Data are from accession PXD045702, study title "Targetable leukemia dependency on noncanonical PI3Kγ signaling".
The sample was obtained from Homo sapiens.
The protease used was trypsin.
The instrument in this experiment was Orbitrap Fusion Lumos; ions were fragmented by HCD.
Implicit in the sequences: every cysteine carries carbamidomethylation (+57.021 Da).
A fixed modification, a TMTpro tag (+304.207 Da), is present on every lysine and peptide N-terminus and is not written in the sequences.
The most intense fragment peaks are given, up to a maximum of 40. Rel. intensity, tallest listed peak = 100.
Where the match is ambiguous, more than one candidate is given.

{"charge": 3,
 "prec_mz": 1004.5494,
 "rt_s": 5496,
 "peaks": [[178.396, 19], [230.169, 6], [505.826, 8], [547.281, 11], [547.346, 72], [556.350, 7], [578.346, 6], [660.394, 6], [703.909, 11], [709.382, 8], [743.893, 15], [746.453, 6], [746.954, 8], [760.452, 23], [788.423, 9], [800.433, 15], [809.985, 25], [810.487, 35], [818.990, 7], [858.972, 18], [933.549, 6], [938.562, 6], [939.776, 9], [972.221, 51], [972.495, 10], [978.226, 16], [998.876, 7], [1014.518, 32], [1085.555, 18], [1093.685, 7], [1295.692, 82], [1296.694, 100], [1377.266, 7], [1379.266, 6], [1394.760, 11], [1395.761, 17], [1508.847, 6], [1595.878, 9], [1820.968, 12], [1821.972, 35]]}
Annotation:
  547.28 y5
  788.42 y7 +LQ
  1014.52 y9 +PE
  1085.56 y10 +A
  1295.69 y12 +PI
  1394.76 y13 +V
  1820.97 y17
  578.35 b3 +SSV
  505.83 b4^2+ +K
  709.38 b7^2+ +T[+79.9663]PE
  858.97 b10^2+ +SIV
  1093.69 b5-H3PO4
  547.35 b5-H3PO4^2+
  660.39 b7-H3PO4^2+
  703.91 b8-H3PO4^2+
  743.89 b8-H2O^2+
  760.45 b9-H3PO4^2+
  800.43 b9-H2O^2+
  809.99 b10-H3PO4^2+
  998.88 parent-NH3^3+
  810.49 b10-H3PO4^2+ 13C
  1296.69 y12 13C
  1395.76 y13 13C
Possible identities:
  SSVKT[+79.9663]PESIVPIAPELQPSTSR - 99%
Modified residues: phosphorylation on T5
Monoisotopic mass: 3010.6237 Da
Error: +0.9 ppm
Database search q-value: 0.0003
Protein's organism: Homo sapiens
Measured neutral mass: 3010.626 Da
Stretches of unproven order: S1-V3, P6-E7, S8-I9, P11-I12, P14-E15, L16-Q17, P18-R22